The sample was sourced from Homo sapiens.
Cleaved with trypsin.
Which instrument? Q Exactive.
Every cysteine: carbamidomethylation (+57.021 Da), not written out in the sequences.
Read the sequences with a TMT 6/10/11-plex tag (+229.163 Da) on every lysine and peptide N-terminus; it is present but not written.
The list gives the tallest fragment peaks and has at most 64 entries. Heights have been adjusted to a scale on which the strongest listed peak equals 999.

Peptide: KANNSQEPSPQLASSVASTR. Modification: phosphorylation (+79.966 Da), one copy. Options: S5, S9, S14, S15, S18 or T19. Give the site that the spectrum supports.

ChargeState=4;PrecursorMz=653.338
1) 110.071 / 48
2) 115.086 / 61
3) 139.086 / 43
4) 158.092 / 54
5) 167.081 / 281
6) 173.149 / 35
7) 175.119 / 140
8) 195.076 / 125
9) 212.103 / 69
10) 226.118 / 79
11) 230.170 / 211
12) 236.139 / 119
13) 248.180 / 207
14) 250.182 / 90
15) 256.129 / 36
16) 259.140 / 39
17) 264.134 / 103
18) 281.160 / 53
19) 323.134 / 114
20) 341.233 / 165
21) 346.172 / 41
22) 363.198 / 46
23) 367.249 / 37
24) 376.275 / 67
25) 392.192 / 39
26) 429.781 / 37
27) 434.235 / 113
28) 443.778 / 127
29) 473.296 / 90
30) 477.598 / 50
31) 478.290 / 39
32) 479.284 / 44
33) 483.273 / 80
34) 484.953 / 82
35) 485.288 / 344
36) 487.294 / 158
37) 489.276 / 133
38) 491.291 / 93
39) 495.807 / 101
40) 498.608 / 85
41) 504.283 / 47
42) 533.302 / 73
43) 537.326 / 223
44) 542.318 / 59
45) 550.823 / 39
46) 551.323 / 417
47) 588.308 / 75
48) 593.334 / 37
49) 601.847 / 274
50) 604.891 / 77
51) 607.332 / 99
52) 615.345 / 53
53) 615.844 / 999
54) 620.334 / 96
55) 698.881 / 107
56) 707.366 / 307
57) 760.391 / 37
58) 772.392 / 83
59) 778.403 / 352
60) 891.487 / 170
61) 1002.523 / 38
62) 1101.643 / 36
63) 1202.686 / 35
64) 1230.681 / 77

b5++ at 487.294, b6++ at 551.323 and b7++ at 615.844 can be matched with the modification on S9, but not with it on S5. ion(s): y7+ at 707.366, y8+ at 778.403 and y9+ at 891.487 | fits: S9 | does not fit: S14. Fits S9, not S15: y7+ at 707.366, y8+ at 778.403 and y9+ at 891.487. S9 is the modified position, so the peptide reads KANNSQEPS[Phospho]PQLASSVASTR.

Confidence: secure
Fragment assignments: [(158.092, "y1-NH3+"), (175.119, "y1+"), (226.118, "int(PQ)"), (230.170, "cleaved tag"), (259.140, "y2-NH3+"), (346.172, "y3-NH3+"), (363.198, "y3+"), (434.235, "y4+"), (443.778, "b4++"), (478.290, "b5-H2O++"), (487.294, "b5++"), (533.302, "y5+"), (542.318, "b6-H2O++"), (551.323, "b6++"), (607.332, "b7-NH3++"), (615.844, "b7++"), (620.334, "y6+"), (698.881, "b9-H3PO4++"), (707.366, "y7+"), (760.391, "y8-H2O+"), (778.403, "y8+"), (891.487, "y9+"), (1002.523, "y10-NH3+"), (1101.643, "b6+"), (1202.686, "a7+"), (1230.681, "b7+")]